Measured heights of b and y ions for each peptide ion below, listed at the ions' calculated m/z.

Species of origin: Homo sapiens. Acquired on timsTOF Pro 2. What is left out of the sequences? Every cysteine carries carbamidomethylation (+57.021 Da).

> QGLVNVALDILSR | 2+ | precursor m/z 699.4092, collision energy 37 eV
299.17 97 b3
375.24 33 y3
398.24 76 b4
488.32 84 y4
512.28 41 b5
603.35 61 y5
611.35 30 b6
682.39 64 b7
716.43 37 y6
787.47 100 y7
886.54 19 y8
1000.58 100 y9
1023.58 51 b10
1099.65 33 y10
1212.73 54 y11
1269.75 21 y12

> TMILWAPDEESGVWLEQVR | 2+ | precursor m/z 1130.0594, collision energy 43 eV
233.10 96 b2
346.18 60 b3
402.25 53 y3
459.26 83 b4
531.29 80 y4
644.37 25 y5
645.34 100 b5
716.38 57 b6
813.43 68 b7
830.45 51 y6
986.54 96 y8
1057.50 47 b9
1073.57 38 y9
1331.66 41 y11
1429.67 70 b13
1543.74 10 y13
1614.78 88 y14

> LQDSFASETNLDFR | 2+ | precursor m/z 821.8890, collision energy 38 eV
242.15 71 b2
322.19 59 y2
357.18 52 b3
437.21 25 y3
444.21 33 b4
550.30 41 y4
591.28 12 b5
662.31 35 b6
664.34 34 y5
749.35 33 b7
765.39 75 y6
878.39 40 b8
894.43 56 y7
981.46 100 y8
1052.50 37 y9
1093.48 22 b10
1199.57 37 y10
1286.60 38 y11
1321.59 59 b12
1401.63 31 y12

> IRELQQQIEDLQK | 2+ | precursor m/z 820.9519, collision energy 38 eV
275.17 87 y2
388.26 100 y3
503.28 78 y4
512.32 56 b4
632.33 77 y5
640.38 78 b5
768.44 74 b6
873.47 68 y7
896.49 64 b7
1129.58 73 y9
1138.62 42 b9
1253.65 55 b10
1366.73 30 b11

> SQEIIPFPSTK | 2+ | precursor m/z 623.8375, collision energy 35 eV
216.10 13 b2
345.14 24 b3
432.25 62 y4
458.22 44 b4
579.31 30 y5
676.37 100 y6
789.45 12 y7
902.53 5 y8
1031.58 27 y9

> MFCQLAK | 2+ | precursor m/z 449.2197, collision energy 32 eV
218.15 100 y2
279.12 42 b2
331.23 43 y3
439.15 61 b3
459.29 68 y4
619.32 53 y5
766.39 44 y6

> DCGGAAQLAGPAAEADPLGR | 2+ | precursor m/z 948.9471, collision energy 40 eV
442.28 80 y4
461.14 61 b5
532.18 61 b6
628.34 100 y6
660.24 59 b7
757.38 56 y7
773.32 69 b8
828.42 35 y8
844.36 79 b9
901.38 68 b10
996.51 48 y10
998.44 68 b11
1053.53 85 y11
1124.57 51 y12
1140.51 85 b13
1237.65 57 y13
1365.71 65 y14
1665.75 28 b18